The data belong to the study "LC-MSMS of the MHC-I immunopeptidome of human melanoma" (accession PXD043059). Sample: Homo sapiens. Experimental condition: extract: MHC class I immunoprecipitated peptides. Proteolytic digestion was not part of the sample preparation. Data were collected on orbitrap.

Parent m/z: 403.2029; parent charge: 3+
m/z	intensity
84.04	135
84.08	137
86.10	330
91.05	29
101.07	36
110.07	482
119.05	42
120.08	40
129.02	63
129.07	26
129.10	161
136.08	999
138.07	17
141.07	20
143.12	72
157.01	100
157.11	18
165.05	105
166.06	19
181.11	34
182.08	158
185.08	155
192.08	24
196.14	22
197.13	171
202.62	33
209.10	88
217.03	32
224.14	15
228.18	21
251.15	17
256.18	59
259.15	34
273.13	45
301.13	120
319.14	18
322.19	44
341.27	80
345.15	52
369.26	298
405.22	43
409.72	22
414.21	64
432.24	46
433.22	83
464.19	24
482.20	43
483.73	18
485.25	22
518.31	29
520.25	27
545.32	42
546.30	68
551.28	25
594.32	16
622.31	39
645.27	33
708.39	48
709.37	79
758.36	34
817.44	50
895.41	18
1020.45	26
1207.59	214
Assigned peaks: {"y1+ +Y": 182.08, "y2+ +Y": 345.15, "y3+ +H": 482.20, "y4+ +Y": 645.27, "y5+ +I": 758.36, "y6+ +H": 895.41, "y7++ +A": 483.73, "b7++": 432.24, "y3-H2O+": 464.19, "b2-H2O+": 224.14, "b4-NH3+": 433.22, "b5-H2O+": 545.32, "b5-NH3+": 546.30, "b6-H2O+": 708.39, "b6-NH3+": 709.37, "a1+": 101.07, "parent+": 1207.59, "int AH-CO": 181.11, "int AH": 209.10, "int HI": 251.15, "int YH-CO": 273.13, "int YH": 301.13, "int LAH": 322.19, "int HIY": 414.21, "int AHIY": 485.25, "int HIYH": 551.28, "Imm-Q-NH3": 84.04, "Imm-L/I": 86.10, "Imm-H": 110.07, "Imm-Y": 136.08}
First choice: QLAHIYHYY
How sure: 99%
Next best: none in contention
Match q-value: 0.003
Observed mass: 1206.587 Da
Residues whose order the peaks leave open: Q1-L2